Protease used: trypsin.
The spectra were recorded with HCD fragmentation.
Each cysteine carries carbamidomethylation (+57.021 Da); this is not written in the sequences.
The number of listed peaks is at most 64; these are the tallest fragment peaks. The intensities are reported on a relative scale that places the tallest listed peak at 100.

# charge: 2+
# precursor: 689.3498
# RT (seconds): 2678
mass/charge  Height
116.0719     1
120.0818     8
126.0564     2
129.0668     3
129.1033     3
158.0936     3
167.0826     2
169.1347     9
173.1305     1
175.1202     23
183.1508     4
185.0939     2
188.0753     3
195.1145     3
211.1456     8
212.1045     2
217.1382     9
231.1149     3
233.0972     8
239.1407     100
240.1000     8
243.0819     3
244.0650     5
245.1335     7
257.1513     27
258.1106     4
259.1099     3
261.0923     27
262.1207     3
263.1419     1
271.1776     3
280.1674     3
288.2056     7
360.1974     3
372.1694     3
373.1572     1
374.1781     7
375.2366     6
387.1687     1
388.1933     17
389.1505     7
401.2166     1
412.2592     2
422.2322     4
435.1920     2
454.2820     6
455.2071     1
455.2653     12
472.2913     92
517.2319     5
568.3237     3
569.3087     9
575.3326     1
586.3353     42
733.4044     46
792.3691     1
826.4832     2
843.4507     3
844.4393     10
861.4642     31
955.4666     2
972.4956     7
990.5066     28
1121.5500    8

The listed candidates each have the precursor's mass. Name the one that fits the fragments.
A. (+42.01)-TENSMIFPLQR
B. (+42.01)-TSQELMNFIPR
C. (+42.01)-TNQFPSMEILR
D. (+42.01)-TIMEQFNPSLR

Answer: D, (+42.01)-TIMEQFNPSLR. For the b and y ions, the match counts are 1 for A, 1 for B, 3 for C and 13 for D.

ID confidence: secure
Peak annotations:
ion	m/z
a1	116.07
imm(F)	120.08
y1-NH3	158.09
internal PS-H2O	167.08
y1	175.12
internal PS	185.09
internal NP	212.10
internal IM-CO	217.14
internal ME-CO	233.10
b2-H2O	239.14
internal EQ-H2O	240.10
internal ME-H2O	243.08
internal IM	245.13
b2	257.15
internal EQ	258.11
internal ME	261.09
internal FN	262.12
y2-NH3	271.18
y2	288.21
a3	360.20
internal IME	374.18
y3	375.24
b3	388.19
internal MEQ	389.15
y7-H2O²⁺	422.23
y4-H2O	454.28
y4-NH3	455.27
y4	472.29
b4	517.23
y5-H2O	568.32
y5-NH3	569.31
y5	586.34
y6	733.40
b6	792.37
y7-H2O	843.45
y7-NH3	844.44
y7	861.46
y8-H2O	972.50
y8	990.51
y9	1121.55